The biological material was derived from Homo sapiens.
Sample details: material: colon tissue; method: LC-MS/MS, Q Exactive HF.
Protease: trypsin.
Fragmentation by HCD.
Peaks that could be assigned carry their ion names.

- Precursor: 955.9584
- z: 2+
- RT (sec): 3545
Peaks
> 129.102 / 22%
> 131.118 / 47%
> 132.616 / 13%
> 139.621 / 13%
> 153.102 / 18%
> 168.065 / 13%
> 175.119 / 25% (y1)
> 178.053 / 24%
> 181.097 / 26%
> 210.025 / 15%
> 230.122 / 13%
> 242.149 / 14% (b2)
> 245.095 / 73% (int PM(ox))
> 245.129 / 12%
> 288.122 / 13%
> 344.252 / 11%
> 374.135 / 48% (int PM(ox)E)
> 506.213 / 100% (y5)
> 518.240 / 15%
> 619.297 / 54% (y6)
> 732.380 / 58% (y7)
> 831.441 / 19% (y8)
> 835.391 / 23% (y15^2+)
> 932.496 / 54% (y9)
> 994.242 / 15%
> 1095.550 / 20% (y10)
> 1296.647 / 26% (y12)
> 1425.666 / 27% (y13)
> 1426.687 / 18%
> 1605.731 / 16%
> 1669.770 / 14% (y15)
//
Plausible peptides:
1. LQPM(ox)ESNYTVLIGGC(cam)GR (0.99)
PTMs: oxidation on M4 and carbamidomethylation on C15
Formula: C80H131N23O27S2
Theoretical neutral mass: 1909.9026 Da
Precursor mass error: -0.2 ppm
Bond coverage: 10 of 16
Source protein: Pentatricopeptide repeat-containing protein 1, mitochondrial (PTCD1, O75127)
Position in protein: 169-185
Organism: Homo sapiens
Observed mass: 1909.902 Da
Stretches of unproven order: L1-Q2, P3-M4, S6-N7, G13-G16